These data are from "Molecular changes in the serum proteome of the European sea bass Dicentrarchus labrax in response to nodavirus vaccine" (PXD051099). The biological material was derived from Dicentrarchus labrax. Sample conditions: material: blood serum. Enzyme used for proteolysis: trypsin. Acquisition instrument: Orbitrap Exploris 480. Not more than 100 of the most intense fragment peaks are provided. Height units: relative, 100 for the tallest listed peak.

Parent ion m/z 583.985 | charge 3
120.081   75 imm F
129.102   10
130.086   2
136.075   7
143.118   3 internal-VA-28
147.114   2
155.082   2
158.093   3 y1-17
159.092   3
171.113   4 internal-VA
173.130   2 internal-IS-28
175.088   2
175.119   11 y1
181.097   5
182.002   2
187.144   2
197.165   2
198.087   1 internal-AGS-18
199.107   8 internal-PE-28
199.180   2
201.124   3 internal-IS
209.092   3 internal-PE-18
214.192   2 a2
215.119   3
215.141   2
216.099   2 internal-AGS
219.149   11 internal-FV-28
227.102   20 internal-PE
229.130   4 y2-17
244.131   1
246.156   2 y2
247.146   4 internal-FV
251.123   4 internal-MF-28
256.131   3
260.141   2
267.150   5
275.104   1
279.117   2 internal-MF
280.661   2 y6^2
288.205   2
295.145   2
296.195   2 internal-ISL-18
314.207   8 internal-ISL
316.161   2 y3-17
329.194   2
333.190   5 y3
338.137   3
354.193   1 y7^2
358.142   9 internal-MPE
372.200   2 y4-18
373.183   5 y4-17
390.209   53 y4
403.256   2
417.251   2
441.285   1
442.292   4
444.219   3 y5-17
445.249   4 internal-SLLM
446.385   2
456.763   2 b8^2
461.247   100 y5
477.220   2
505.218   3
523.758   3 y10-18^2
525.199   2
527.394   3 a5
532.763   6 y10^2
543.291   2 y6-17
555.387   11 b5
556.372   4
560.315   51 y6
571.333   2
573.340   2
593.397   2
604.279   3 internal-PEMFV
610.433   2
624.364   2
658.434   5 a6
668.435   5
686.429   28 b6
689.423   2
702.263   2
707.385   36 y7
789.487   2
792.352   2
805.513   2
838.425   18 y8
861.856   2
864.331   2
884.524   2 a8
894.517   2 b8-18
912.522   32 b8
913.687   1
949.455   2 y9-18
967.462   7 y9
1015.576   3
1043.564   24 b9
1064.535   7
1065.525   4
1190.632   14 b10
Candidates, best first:
* KISLLMPEMFVAGSAR - 0.99
Share of listed intensity explained: 82%
Backbone bonds with an ion: 11 of 15
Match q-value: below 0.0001
Protein's organism: Dicentrarchus labrax
Observed mass: 1748.933 Da
Order taken from the database: K1-L5